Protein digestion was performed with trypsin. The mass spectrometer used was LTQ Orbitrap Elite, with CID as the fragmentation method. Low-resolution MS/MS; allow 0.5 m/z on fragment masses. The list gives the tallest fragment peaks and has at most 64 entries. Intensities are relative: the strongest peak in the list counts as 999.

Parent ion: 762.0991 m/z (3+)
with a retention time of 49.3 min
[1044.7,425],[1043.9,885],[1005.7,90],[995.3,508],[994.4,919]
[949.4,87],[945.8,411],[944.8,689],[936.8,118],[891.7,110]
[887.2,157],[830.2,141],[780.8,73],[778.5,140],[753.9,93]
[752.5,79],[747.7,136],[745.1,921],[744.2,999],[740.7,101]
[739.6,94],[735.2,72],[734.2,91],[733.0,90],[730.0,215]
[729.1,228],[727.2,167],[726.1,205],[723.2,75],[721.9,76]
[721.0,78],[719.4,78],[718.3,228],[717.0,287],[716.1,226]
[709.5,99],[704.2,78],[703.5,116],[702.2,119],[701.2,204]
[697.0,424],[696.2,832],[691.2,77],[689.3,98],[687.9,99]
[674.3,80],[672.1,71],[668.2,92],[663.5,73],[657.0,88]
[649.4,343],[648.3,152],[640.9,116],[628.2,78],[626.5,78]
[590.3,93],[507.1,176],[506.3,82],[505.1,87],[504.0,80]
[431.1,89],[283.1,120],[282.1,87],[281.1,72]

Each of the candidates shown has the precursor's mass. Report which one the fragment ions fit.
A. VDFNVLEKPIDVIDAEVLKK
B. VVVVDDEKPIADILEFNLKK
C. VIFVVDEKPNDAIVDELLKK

The answer is B. b and y ions matched in the spectrum: 5 for A, 13 for B and 4 for C.

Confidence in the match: firm, 99%
Explained peaks: 640.9 b12++, 649.4 y5+, 696.2 y18+++, 701.2 y12++, 753.9 b14++, 778.5 y6+, 887.2 y15++, 891.7 y7+, 944.8 y16++, 949.4 b17++, 994.4 y17++, 1005.7 b18++, 1043.9 y18++